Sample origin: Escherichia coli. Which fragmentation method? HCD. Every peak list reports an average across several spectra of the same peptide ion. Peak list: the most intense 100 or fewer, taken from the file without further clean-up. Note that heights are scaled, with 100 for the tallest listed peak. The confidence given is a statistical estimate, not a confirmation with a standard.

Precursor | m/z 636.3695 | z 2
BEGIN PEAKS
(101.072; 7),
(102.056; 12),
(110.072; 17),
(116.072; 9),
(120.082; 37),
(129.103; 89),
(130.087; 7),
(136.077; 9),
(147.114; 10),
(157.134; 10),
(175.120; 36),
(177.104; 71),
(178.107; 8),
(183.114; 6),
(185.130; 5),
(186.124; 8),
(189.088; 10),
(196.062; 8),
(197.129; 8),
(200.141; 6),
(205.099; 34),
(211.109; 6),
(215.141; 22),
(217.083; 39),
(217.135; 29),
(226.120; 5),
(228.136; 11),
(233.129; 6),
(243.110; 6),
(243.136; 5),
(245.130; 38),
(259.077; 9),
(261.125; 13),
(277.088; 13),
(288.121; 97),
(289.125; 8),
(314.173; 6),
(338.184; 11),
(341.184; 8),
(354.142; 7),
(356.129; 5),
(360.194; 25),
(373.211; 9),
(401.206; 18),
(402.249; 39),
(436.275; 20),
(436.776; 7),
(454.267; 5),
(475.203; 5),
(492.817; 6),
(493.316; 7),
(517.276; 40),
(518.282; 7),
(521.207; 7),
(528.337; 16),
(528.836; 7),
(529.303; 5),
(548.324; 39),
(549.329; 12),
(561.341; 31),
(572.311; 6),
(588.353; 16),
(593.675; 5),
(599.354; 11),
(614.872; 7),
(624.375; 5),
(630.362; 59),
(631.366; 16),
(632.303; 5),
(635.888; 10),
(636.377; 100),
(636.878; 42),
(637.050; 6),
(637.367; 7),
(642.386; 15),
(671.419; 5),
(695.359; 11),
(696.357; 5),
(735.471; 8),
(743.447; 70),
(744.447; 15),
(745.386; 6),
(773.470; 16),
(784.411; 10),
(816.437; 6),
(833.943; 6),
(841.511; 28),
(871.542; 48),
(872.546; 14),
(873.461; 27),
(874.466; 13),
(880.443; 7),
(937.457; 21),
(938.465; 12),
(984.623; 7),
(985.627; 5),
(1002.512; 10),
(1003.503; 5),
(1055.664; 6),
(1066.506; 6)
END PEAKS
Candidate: SEALKILN[Deamidated]NIR, high, 98%
Backbone bonds with an ion: 8 of 10; Source protein: DNA-binding protein H-NS (hns, P0ACF8); Species: Escherichia coli
What each peak is:
636.377: precursor++
288.121: b3+
743.447: y6+
630.362: y5+
871.542: y7+
636.878: precursor++ M+1
517.276: y4+
217.083: b2+
402.249: y3+
175.120: y1+
436.275: y7++
401.206: b4+
528.337: y9++
631.366: y5+ M+1
744.447: y6+ M+1
642.386: b6+
872.546: y7+ M+1
102.056: imm(E)
189.088: a2+
373.211: a4+
289.125: b3+ M+1
528.836: y9++ M+1
493.316: y8++ M+1
436.776: y7++ M+1
984.623: y8+
518.282: y4+ M+1
492.817: y8++
1055.664: y9+
314.173: internal-EAL
529.303: b5+
985.627: y8+ M+1
624.375: b6-H2O+